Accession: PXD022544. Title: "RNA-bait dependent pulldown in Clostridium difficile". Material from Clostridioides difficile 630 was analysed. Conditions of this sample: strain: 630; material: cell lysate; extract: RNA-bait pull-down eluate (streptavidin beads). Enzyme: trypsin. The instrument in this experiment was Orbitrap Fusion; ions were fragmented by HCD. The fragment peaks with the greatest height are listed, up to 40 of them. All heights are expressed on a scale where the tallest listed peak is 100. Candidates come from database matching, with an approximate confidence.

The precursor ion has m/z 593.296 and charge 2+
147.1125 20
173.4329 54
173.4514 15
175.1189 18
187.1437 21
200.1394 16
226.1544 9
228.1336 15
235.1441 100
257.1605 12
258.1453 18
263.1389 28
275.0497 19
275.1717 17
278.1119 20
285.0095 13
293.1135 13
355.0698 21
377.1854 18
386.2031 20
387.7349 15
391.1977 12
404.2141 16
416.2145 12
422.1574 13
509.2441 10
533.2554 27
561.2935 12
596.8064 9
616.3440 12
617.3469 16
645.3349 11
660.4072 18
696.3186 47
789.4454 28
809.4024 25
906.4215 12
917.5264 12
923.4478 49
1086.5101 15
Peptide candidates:
1. VYNLYEEQK - 99%
Calculated mass: 1184.5714 Da | Intensity explained: 61% | Cleavages seen: 8 of 8 | Organism: Clostridioides difficile | Precursor neutral mass: 1184.577 Da
Assignments: 147.11 y1 | 200.14 int NL-28 | 228.13 int NL | 235.14 a2 | 257.16 y2-18 | 258.15 y2-17 | 263.14 b2 | 275.17 y2 | 278.11 int YN | 293.11 int YE | 377.19 b3 | 386.20 y3-18 | 391.20 int YNL | 404.21 y3 | 422.16 int YEE | 533.26 y4 | 696.32 y5 | 809.40 y6 | 906.42 y7-17 | 923.45 y7 | 1086.51 y8